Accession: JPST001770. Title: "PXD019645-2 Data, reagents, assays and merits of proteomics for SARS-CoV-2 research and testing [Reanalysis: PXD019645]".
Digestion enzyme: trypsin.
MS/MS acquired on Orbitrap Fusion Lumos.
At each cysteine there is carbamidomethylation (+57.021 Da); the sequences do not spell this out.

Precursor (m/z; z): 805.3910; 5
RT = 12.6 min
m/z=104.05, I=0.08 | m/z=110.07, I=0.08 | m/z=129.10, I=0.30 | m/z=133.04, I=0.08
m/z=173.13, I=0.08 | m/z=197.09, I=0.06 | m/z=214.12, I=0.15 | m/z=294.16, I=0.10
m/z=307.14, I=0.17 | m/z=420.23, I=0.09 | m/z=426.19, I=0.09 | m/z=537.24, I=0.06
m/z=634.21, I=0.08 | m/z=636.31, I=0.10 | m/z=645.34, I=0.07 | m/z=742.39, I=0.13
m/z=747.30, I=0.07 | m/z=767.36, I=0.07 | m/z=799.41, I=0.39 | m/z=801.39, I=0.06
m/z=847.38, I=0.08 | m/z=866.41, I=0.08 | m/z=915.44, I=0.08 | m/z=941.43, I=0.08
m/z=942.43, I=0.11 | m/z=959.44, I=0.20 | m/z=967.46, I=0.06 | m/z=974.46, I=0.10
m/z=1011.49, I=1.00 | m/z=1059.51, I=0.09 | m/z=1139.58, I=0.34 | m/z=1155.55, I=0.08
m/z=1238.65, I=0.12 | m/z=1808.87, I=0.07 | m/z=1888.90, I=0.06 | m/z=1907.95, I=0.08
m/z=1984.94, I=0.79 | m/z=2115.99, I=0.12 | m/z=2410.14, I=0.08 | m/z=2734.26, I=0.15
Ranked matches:
1. VNTEDKNSALTVQDVGHVMPGGMMCIVKPDGPPQLCK (90%)
Modifications: only the fixed ones | Chemical formula: C169H280N48O55S5 | Error: -0.1 ppm | Intensity explained: 78% | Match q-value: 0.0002 | Measured neutral mass: 4021.919 Da | Stretches of unproven order: V1-N2, T3-A9, L10-H17, P20-I26, P29-D30, P33-Q34, C36-K37
Annotated peaks:
1011.49 y9
1984.94 y18
799.41 y7
1139.58 y10
129.10 y1-H2O
959.44 b9
307.14 y2
2734.26 y25-NH3
214.12 b2
742.39 y6
1238.65 y11
2115.99 y19
294.16 VGH internal
1059.51 b20-H2O^2
420.23 y3
110.07 immonium H
133.04 immonium C(cam)
941.43 b9-H2O
104.05 immonium M
1907.95 b18
645.34 y5
1808.87 b17
197.09 b2-NH3